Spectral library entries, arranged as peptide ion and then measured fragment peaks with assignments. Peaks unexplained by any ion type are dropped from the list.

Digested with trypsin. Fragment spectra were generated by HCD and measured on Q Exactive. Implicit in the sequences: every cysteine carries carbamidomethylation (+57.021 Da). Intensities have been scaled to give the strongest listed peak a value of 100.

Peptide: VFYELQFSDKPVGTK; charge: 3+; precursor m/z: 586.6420
1. 101.07 <6> (imm Q)
2. 120.08 <100> (imm F)
3. 129.10 <11> (y(1)-H2O)
4. 130.09 <5> (y(1)-NH3)
5. 136.08 <36> (imm Y)
6. 147.11 <6> (y(1))
7. 197.13 <3> (int PV)
8. 219.15 <52> (a(2))
9. 242.15 <11> (y(5)-H2O²⁺)
10. 247.14 <14> (b(2))
11. 265.12 <19> (int YE-CO)
12. 283.14 <13> (int FY-CO)
13. 293.11 <36> (int YE)
14. 305.18 <8> (y(3))
15. 311.14 <10> (int FY)
16. 353.18 <6> (int ELQ-H2O)
17. 371.19 <3> (int ELQ)
18. 406.20 <9> (int YEL)
19. 440.18 <4> (int FYE)
20. 483.29 <4> (y(5)-H2O)
21. 489.76 <5> (y(9)²⁺)
22. 501.30 <27> (y(5))
23. 544.79 <6> (y(10)-H2O²⁺)
24. 545.29 <10> (y(10)-NH3²⁺)
25. 601.33 <5> (y(11)-H2O²⁺)
26. 610.34 <8> (y(11)²⁺)
27. 629.40 <14> (y(6))
28. 665.86 <3> (y(12)-H2O²⁺)
29. 666.35 <3> (y(12)-NH3²⁺)
30. 674.86 <7> (y(12)²⁺)
31. 744.42 <6> (y(7))
32. 756.39 <8> (y(13)²⁺)
33. 756.89 <8> (y(13)²⁺ isotope)
34. 829.92 <4> (y(14)²⁺)
35. 831.46 <22> (y(8))
36. 960.50 <5> (y(9)-H2O)
37. 978.52 <31> (y(9))
38. 1089.55 <8> (y(10)-NH3)
39. 1106.58 <11> (y(10))
40. 1219.65 <9> (y(11))
Match probability: 0.99

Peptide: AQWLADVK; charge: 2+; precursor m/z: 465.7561
1. 129.10 <43> (y(1)-H2O)
2. 130.09 <27> (y(1)-NH3)
3. 147.11 <65> (y(1))
4. 159.09 <35> (imm W)
5. 172.11 <10> (a(2))
6. 183.08 <65> (b(2)-NH3)
7. 200.10 <80> (b(2))
8. 246.18 <82> (y(2))
9. 361.21 <22> (y(3))
10. 399.23 <9> (int LADV)
11. 432.25 <45> (y(4))
12. 486.24 <25> (int WLAD)
13. 545.33 <35> (y(5))
14. 731.41 <100> (y(6))
15. 842.44 <17> (y(7)-NH3)
Match probability: 0.99